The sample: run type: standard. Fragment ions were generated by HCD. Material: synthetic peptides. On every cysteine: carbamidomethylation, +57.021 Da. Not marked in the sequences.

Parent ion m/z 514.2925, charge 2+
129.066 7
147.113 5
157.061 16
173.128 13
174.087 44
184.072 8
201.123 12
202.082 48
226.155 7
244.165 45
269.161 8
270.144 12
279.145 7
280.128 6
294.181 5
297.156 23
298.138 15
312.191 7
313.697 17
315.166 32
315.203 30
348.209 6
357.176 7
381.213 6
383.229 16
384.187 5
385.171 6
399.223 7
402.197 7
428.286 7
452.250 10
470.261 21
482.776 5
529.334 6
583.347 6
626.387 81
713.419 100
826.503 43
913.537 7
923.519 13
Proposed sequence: NSLSPTIAPK
Probability correct: 0.99
Mods: none; Matched intensity: 83%; Bonds covered: 9 of 9; Precursor neutral mass: 1026.570 Da; Order not fixed by the main ion series: none
Peak assignments: {"y1+": 147.11, "internal SL-CO": 173.13, "a2+": 174.09, "b2-H2O+": 184.07, "internal SL": 201.12, "b2+": 202.08, "y2-H2O+": 226.16, "y2+": 244.17, "internal PTI-H2O": 294.18, "b3-H2O+": 297.16, "b3-NH3+": 298.14, "internal PTI": 312.19, "y6++": 313.70, "b3+": 315.17, "y3+": 315.20, "y7-H2O++": 348.21, "internal PTIA": 383.23, "b4-H2O+": 384.19, "b4-NH3+": 385.17, "internal LSPT": 399.22, "b4+": 402.20, "y4+": 428.29, "y5+": 529.33, "y6+": 626.39, "y7+": 713.42, "y8+": 826.50, "y9+": 913.54}